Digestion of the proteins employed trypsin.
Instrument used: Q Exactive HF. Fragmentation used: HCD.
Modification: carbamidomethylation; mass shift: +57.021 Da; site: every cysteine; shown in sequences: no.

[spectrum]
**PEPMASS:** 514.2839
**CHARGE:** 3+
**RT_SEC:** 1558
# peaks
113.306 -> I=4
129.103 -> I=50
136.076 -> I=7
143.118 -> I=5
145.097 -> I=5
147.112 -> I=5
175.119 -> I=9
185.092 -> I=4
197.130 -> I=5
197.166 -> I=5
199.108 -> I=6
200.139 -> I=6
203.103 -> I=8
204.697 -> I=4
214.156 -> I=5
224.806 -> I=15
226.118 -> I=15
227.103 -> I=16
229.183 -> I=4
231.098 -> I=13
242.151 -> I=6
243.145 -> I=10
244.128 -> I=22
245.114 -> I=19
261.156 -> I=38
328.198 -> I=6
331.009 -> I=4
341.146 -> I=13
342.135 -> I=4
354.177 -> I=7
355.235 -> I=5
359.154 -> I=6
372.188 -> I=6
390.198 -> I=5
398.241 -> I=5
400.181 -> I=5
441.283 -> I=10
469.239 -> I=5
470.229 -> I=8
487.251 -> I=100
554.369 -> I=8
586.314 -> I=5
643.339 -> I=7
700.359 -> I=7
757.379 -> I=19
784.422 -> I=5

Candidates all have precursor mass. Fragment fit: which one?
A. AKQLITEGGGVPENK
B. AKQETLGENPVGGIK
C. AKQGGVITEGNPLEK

Option A.

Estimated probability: 99%
Peak labels: 129.10 y(1)-H2O, 147.11 y(1), 197.13 int. VP, 199.11 int. PE-CO, 200.14 b(2), 203.10 int. TE-CO, 214.16 int. QL-CO, 227.10 int. PE, 231.10 int. TE, 242.15 int. QL, 243.15 y(2)-H2O, 244.13 y(4)++, 261.16 y(2), 328.20 b(3), 341.15 int. PEN, 355.24 int. QLI, 372.19 y(3)-H2O, 390.20 y(3), 441.28 b(4), 469.24 y(4)-H2O, 470.23 y(4)-NH3, 487.25 y(4), 554.37 b(5), 586.31 y(5), 643.34 y(6), 700.36 y(7), 757.38 y(8)